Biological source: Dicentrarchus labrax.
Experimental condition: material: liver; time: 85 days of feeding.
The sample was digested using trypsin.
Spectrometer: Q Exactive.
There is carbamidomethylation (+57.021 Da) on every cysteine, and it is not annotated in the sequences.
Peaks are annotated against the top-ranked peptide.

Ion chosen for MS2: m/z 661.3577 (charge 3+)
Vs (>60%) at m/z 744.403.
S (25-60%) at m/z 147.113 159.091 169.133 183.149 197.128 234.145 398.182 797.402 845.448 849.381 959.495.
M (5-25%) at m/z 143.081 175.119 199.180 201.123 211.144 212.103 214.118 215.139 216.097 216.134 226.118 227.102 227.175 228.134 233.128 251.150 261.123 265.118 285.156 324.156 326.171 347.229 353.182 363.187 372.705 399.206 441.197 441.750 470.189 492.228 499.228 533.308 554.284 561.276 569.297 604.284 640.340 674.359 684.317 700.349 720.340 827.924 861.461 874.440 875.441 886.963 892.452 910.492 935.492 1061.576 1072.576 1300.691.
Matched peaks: 147.113 (y1) | 159.091 (imm. W) | 169.133 (int(PV-CO)) | 183.149 (a2) | 197.128 (int(PV)) | 199.180 (int(LI-CO)) | 201.123 (int(IS)) | 211.144 (b2) | 212.103 (int(PN)) | 216.097 (int(NT)) | 216.134 (y2-H2O) | 227.175 (int(LI)) | 228.134 (int(IN)) | 234.145 (y2) | 326.171 (int(PVE)) | 347.229 (y3) | 372.705 (y6++) | 398.182 (int(PNW)) | 399.206 (b7++) | 441.197 (int(PVED)) | 499.228 (int(TPNW)) | 533.308 (y4) | 554.284 (b5) | 684.317 (int(PVEDKD)) | 744.403 (y6) | 797.402 (b7) | 827.924 (y14-H2O++) | 845.448 (y7) | 910.492 (b8) | 959.495 (y8) | 1072.576 (y9) | 1300.691 (y11)
Match: IPVEDKDLINTPNWISK, 0.99
Mods: none
Calculated mass: 1981.0520 Da
Bonds covered: 12 of 16
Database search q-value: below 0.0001
From protein: Desmocollin 1 (dsc2l, A0A8P4KHM2)
Location: 360-376
Organism: Dicentrarchus labrax
Residues the ladder does not order: I1-P2, V3-D5, P12-N13